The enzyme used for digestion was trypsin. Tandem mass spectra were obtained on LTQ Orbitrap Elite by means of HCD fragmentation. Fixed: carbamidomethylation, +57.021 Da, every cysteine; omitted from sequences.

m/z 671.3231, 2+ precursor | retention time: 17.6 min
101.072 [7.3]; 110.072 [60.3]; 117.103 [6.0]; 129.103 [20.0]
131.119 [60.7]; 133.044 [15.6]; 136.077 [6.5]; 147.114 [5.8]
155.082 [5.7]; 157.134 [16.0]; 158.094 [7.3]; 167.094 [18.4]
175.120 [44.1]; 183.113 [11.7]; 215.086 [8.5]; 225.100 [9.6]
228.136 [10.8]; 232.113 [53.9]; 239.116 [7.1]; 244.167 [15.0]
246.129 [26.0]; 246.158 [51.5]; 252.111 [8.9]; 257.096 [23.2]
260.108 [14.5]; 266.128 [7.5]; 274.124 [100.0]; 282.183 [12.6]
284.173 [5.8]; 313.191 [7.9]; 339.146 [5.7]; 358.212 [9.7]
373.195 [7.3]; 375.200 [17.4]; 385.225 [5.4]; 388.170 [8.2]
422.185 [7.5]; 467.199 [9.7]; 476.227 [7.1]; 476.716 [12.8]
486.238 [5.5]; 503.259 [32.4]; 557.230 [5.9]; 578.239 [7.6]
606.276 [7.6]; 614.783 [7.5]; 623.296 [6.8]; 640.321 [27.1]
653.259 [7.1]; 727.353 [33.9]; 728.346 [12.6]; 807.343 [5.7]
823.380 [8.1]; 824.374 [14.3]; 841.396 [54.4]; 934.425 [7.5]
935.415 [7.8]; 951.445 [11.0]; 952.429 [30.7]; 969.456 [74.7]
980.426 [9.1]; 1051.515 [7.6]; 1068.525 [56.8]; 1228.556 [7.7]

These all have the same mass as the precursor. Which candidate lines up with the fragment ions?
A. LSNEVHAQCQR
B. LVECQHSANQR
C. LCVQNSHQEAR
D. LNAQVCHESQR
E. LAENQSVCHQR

Selected: C, LCVQNSHQEAR. b and y ions matched: 3 for A, 3 for B, 13 for C, 7 for D and 3 for E.

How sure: confident
Fragment ions:
101.072  immonium Q
110.072  immonium H
133.044  immonium C(cam)
158.094  y1-17
175.120  y1
225.100  internal-SH
228.136  internal-VQ
232.113  internal-CV-28
246.129  a2
246.158  y2
260.108  internal-CV
266.128  internal-HQ
274.124  b2
339.146  internal-NSH
373.195  b3
375.200  y3
388.170  internal-CVQ
467.199  internal-QNSH
476.227  y8-18^2
476.716  y8-17^2
486.238  y4-17
503.259  y4
614.783  y10^2
623.296  y5-17
640.321  y5
727.353  y6
823.380  y7-18
824.374  y7-17
841.396  y7
951.445  y8-18
952.429  y8-17
969.456  y8
1068.525  y9
1228.556  y10